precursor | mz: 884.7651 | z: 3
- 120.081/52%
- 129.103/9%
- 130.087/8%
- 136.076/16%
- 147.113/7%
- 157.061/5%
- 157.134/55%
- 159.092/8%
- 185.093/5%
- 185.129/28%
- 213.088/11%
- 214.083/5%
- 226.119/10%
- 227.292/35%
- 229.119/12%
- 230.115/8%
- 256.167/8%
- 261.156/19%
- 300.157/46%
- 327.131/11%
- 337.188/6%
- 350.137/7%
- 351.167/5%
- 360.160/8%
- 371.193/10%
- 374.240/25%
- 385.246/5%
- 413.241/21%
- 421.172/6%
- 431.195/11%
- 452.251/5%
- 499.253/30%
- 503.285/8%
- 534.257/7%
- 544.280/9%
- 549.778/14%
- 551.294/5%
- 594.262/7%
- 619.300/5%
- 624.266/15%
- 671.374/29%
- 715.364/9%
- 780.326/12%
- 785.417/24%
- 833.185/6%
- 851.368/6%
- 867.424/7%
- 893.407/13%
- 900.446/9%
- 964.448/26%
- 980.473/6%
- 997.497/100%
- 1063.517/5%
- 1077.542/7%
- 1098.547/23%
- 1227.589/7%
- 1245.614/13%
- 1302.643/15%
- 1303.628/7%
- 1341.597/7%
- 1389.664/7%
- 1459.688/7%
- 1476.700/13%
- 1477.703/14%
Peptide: AIDLMYDAALVSSGFTPDNPAELGGK
Probability: 99%
PTMs: none | Mass error: -2.0 ppm | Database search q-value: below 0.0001 | Precursor neutral mass: 2651.273 Da
Peak annotations: immonium F = 120.081; y1-H2O = 129.103; y1-NH3 = 130.087; immonium Y = 136.076; y1 = 147.113; a2 = 157.134; internal PD-CO = 185.093; b2 = 185.129; internal PD = 213.088; internal ID = 229.119; internal AAL = 256.167; y3 = 261.156; b3 = 300.157; internal PDN = 327.131; internal YDA = 350.137; internal DLM = 360.160; internal DAAL = 371.193; y4 = 374.240; a4 = 385.246; b4 = 413.241; internal YDAA = 421.172; y10++ = 499.253; y5 = 503.285; b5 = 544.280; y11++ = 549.778; internal PDNPAE = 624.266; y7 = 671.374; y8 = 785.417; b8 = 893.407; y9 = 900.446; b9 = 964.448; y10-NH3 = 980.473; y10 = 997.497; y11 = 1098.547; y12 = 1245.614; y13 = 1302.643; y14 = 1389.664; y15 = 1476.700; y15 13C = 1477.703

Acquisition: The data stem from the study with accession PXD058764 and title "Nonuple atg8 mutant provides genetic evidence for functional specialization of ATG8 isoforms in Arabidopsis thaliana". This one is from Arabidopsis thaliana. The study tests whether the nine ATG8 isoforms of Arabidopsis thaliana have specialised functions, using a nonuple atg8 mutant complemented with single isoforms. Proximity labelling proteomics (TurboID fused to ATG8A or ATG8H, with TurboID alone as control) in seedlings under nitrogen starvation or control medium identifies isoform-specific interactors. Experimental condition: strain: Col-0; material: seedlings, 7-day-old; extract: streptavidin pull-down of biotinylated proteins, on-bead trypsin digest. The protein sample was treated with trypsin for digestion. Recorded with HCD fragmentation (instrument: Orbitrap Exploris 480).